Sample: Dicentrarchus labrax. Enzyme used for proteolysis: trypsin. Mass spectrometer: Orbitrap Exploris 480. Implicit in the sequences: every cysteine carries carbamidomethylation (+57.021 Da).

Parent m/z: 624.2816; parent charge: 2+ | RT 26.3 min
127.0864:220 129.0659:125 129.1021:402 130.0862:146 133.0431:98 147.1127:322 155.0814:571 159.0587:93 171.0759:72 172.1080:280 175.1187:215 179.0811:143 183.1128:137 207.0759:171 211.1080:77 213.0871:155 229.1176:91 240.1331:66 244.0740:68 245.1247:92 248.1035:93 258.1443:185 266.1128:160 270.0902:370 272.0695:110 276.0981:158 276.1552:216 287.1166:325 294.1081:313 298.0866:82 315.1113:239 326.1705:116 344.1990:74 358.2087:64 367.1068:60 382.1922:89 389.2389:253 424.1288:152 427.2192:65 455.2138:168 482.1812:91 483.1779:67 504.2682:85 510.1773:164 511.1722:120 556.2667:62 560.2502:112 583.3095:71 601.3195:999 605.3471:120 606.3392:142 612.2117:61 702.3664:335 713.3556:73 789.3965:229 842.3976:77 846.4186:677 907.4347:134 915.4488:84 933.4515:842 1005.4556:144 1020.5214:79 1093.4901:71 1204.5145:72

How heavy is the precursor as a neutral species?
1246.549 Da; that is (m/z − 1.00728) times 2.

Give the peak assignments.
y1+ +K 147.1127, y2+ +E 276.1552, y3+ +L 389.2389, y4+ +D 504.2682, y5+ +P 601.3195, y6+ +T 702.3664, y7+ +S 789.3965, y8+ +G 846.4186, y9+ +S 933.4515, y10+ +C 1093.4901, b1+ +[+26.0157]-Q 155.0814, b2+ +C 315.1113, y1-H2O+ 129.1021, y1-NH3+ 130.0862, y2-H2O+ 258.1443, y5-H2O+ 583.3095, y9-H2O+ 915.4488, b2-NH3+ 298.0866, a1+ 127.0864, a2+ 287.1166, int PD 213.0871, int DL 229.1176, int PDL 326.1705, int TPDL 427.2192, int PDLE 455.2138, imm. C(cam) 133.0431

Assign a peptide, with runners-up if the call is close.
[+26.0157]-QCSGSTPDLEK
Confidence: very likely
Competing matches: none found

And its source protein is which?
Serotransferrin (C3TVB1), residues 670 to 680 (not unique: other genes encoding it, 5).

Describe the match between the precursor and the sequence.
We calculate m/z 624.2823, so the error is -1.1 ppm.

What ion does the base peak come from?
The ion y5+ accounts for m/z 601.3195: the last 5 residues (PDLEK), charge 1+.